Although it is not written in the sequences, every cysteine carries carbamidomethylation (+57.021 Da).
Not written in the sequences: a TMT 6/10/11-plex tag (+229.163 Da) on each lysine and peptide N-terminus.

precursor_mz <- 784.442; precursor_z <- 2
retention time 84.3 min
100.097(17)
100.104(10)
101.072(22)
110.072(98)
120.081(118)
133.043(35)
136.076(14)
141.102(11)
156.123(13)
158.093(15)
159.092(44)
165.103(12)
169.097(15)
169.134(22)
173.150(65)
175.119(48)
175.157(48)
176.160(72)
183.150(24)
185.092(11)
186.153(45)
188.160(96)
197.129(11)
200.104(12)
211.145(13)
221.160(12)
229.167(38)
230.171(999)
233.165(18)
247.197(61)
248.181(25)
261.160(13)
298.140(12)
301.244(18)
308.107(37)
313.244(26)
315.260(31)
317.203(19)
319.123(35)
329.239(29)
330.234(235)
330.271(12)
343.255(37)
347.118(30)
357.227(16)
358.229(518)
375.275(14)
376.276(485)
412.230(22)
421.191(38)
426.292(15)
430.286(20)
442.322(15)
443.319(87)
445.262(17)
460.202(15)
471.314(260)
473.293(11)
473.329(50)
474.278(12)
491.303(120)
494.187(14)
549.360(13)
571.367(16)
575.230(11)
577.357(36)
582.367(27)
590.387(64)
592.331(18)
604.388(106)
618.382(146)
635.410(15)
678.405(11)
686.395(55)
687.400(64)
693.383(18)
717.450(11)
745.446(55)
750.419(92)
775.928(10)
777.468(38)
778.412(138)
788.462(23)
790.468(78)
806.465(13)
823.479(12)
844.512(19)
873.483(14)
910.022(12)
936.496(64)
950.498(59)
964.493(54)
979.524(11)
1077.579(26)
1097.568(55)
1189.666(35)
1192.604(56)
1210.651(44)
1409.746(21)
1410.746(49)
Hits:
1. QLFCWLDK | 0.85
2. QLFCWIDK | 0.15
The sequence fits with Ile and with Leu.
Modified residues: only the fixed ones
Intensity explained: 70%
Backbone bonds with an ion: 7 of 7
Neutral mass: 1566.869 Da
Stretches of unproven order: none
Peaks accounted for (best match): {"101.07": "imm(Q)", "120.08": "imm(F)", "133.04": "imm(C(cam))", "159.09": "imm(W)", "230.17": "cleaved tag", "233.17": "internal LF-28", "261.16": "internal LF", "308.11": "internal FC", "319.12": "internal CW-28", "330.23": "a1", "347.12": "internal CW", "358.23": "b1", "376.28": "y1", "421.19": "internal LFC", "443.32": "a2", "460.20": "internal CWL", "471.31": "b2", "473.29": "y2-18", "474.28": "y2-17", "491.30": "y2", "494.19": "internal FCW", "575.23": "internal CWLD", "590.39": "a3", "604.39": "y3", "618.38": "b3", "750.42": "a4", "775.93": "prec-17^2", "778.41": "b4", "790.47": "y4", "936.50": "a5", "950.50": "y5", "964.49": "b5", "1077.58": "b6", "1097.57": "y6", "1192.60": "b7", "1210.65": "y7"}

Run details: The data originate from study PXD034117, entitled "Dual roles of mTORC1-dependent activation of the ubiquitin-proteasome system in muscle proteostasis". Species: Mus musculus. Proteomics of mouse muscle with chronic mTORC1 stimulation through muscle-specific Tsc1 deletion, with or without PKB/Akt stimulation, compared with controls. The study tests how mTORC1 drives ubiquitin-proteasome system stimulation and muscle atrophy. Conditions of this sample: material: skeletal muscle. The proteins underwent trypsin digestion. The mass spectrometer was Q Exactive HF.